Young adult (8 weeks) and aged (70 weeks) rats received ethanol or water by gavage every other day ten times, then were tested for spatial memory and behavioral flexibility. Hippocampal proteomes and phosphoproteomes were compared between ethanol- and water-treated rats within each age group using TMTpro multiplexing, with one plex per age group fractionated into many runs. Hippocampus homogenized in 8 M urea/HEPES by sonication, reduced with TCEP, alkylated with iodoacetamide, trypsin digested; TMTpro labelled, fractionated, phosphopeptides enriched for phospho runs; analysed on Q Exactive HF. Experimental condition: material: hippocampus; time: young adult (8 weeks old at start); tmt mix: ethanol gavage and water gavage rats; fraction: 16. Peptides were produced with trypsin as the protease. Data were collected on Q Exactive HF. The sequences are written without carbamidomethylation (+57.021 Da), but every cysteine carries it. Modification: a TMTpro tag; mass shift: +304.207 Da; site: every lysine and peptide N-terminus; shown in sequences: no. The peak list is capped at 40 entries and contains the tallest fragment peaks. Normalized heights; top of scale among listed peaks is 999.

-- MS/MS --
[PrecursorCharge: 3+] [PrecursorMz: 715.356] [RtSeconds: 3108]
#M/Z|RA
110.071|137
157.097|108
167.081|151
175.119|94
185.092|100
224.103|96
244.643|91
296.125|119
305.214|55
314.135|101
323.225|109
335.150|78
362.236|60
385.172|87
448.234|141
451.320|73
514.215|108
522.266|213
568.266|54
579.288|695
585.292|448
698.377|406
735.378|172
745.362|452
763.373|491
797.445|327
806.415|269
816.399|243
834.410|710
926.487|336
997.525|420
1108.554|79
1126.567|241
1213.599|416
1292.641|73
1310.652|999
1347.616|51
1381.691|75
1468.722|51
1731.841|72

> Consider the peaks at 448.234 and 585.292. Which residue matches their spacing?
Here the gap is 137.058, a match for histidine (H) with its residue mass of 137.059.

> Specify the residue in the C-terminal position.
R (arginine).

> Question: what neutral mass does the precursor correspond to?
(m/z − 1.00728) × 3 = 2143.046 Da.

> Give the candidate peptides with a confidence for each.
1. GCGPSAPSEAEVLHLCR (almost certain, 99%)

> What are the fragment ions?
imm. H (110.071), internal-PS-CO (157.097), internal-PS-H2O (167.081), y1 (175.119), internal-PS (185.092), internal-PSE-H2O (296.125), whole tag (305.214), internal-PSE (314.135), y2 (335.150), b1 (362.236), internal-APSE (385.172), y3 (448.234), internal-PSEAE (514.215), b2 (522.266), y4-NH3 (568.266), b3 (579.288), y4 (585.292), y5 (698.377), a5 (735.378), b5-H2O (745.362), b5 (763.373), y6 (797.445), a6 (806.415), b6-H2O (816.399), b6 (834.410), y7 (926.487), y8 (997.525), y9-H2O (1108.554), y9 (1126.567), y10 (1213.599), y11-H2O (1292.641), y11 (1310.652), b11 (1347.616), y12 (1381.691), y13 (1468.722)

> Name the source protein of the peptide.
1-phosphatidylinositol 4,5-bisphosphate phosphodiesterase gamma-1 (Plcg1, P10686), residues 11 to 27; number of other genes with the same peptide: 1.